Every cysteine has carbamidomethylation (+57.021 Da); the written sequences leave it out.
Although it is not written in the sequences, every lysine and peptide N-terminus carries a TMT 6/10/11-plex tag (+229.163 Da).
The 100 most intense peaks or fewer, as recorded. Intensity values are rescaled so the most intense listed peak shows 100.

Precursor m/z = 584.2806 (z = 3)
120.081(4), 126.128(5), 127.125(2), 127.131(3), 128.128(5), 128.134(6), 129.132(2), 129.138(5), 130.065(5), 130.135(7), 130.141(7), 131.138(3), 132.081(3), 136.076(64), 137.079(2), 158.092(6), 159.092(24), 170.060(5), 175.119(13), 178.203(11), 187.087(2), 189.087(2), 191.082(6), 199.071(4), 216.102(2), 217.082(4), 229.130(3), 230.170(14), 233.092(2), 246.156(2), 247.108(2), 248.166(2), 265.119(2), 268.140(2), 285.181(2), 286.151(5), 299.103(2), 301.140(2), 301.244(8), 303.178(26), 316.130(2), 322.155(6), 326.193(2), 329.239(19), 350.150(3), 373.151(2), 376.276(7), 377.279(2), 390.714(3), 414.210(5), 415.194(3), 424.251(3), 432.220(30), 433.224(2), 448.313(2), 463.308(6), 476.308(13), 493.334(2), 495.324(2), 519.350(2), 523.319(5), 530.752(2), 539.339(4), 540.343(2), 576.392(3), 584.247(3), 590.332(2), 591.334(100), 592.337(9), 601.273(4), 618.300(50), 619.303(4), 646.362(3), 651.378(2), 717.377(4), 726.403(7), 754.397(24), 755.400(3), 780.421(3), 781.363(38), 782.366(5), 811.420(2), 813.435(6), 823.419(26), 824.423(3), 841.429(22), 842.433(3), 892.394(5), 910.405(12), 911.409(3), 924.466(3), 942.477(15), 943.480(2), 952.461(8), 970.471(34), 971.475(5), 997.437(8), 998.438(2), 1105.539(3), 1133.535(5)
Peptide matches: {"VFDYSEYWEGAR": "99%"}
Modified residues: only the fixed ones | Molecular formula: C79[13C]4H112N17[15N]O24 | Explained intensity: 86% | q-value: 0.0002 | Residues whose order the peaks leave open: none
Identified fragments:
* 120.081 = imm(F)
* 126.128 = reporter ion
* 127.125 = reporter ion
* 127.131 = reporter ion
* 128.128 = reporter ion
* 128.134 = reporter ion
* 129.132 = reporter ion
* 129.138 = reporter ion
* 130.135 = reporter ion
* 130.141 = reporter ion
* 131.138 = reporter ion
* 136.076 = imm(Y)
* 137.079 = imm(Y) iso1
* 158.092 = y1-NH3
* 159.092 = imm(W)
* 175.119 = y1
* 189.087 = int. SE-CO
* 199.071 = int. SE-H2O
* 217.082 = int. SE
* 229.130 = y2-NH3
* 230.170 = intact tag
* 246.156 = y2
* 286.151 = y3-NH3
* 301.140 = y5-NH3++
* 301.244 = a1
* 303.178 = y3
* 316.130 = int. WE
* 322.155 = int. YW-CO
* 329.239 = b1
* 350.150 = int. YW
* 373.151 = int. WEG
* 414.210 = y4-H2O
* 415.194 = y4-NH3
* 432.220 = y4
* 433.224 = y4 iso1
* 448.313 = a2
* 476.308 = b2
* 591.334 = b3
* 592.337 = b3 iso1
* 601.273 = y5-NH3
* 618.300 = y5
* 619.303 = y5 iso1
* 726.403 = a4
* 754.397 = b4
* 755.400 = b4 iso1
* 781.363 = y6
* 782.366 = y6 iso1
* 813.435 = a5
* 823.419 = b5-H2O
* 824.423 = b5-H2O iso1
* 841.429 = b5
* 842.433 = b5 iso1
* 892.394 = y7-H2O
* 910.405 = y7
* 911.409 = y7 iso1
* 942.477 = a6
* 943.480 = a6 iso1
* 952.461 = b6-H2O
* 970.471 = b6
* 971.475 = b6 iso1
* 997.437 = y8
* 998.438 = y8 iso1
* 1105.539 = a7
* 1133.535 = b7

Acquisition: The sample material stems from Mus musculus. Proteins were cut into peptides with trypsin. Run on Orbitrap Fusion Lumos, fragmented with HCD.